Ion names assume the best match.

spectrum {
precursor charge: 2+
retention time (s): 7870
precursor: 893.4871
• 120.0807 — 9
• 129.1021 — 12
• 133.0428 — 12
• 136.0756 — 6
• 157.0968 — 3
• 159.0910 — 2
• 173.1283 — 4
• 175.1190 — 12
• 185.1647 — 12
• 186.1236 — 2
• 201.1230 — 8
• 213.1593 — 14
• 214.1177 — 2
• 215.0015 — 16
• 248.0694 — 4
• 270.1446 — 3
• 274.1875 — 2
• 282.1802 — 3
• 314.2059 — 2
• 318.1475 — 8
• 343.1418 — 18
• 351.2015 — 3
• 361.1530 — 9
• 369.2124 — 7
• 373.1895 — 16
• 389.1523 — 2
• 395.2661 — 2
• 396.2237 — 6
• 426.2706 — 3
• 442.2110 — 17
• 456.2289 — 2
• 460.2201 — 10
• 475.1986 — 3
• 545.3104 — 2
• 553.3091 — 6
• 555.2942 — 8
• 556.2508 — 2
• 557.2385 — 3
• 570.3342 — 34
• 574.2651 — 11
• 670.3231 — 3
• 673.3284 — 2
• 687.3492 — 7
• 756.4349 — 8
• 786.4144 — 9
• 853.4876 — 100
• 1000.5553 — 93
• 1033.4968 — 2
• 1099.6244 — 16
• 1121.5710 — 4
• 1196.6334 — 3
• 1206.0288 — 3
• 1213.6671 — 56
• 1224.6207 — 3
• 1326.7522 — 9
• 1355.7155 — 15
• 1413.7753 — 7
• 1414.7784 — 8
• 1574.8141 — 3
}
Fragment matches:
120.0807 → immonium F
133.0428 → immonium C(cam)
173.1283 → internal-SI-CO
175.1190 → y1
185.1647 → a2
186.1236 → internal-NV-CO
201.1230 → internal-SI
213.1593 → b2
214.1177 → internal-NV
248.0694 → internal-C(cam)S
274.1875 → y2
343.1418 → internal-IC(cam)S-H2O
361.1530 → internal-IC(cam)S
373.1895 → b3
396.2237 → internal-VPQA
442.2110 → b4-H2O
460.2201 → b4
475.1986 → internal-C(cam)SIN
553.3091 → y5-NH3
555.2942 → b5-H2O
570.3342 → y5
670.3231 → b6-NH3
687.3492 → b6
756.4349 → y7
786.4144 → b7
853.4876 → y8
1000.5553 → y9
1099.6244 → y10
1196.6334 → y11-NH3
1213.6671 → y11
1326.7522 → y12
1413.7753 → y13
1414.7784 → y13+i
Candidate: VIC(cam)SINVFPSVPQAVR (very strong)
Modified residues: carbamidomethylation on C3
Monoisotopic mass: 1784.9607 Da
Intensity explained: 81%

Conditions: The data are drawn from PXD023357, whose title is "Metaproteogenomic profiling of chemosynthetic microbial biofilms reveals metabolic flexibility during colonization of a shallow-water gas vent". Sample conditions: organism: microbial mat metagenome (Epsilon- and Gammaproteobacteria); material: filamentous microbial biofilm; setting: shallow-water marine gas vent, about 3 m depth; extract: total protein, Laemmli buffer and urea, in-gel trypsin digest; method: label-free nanoLC-MS/MS, C18, Q Exactive HF, data-dependent acquisition. Proteolytic enzyme: trypsin.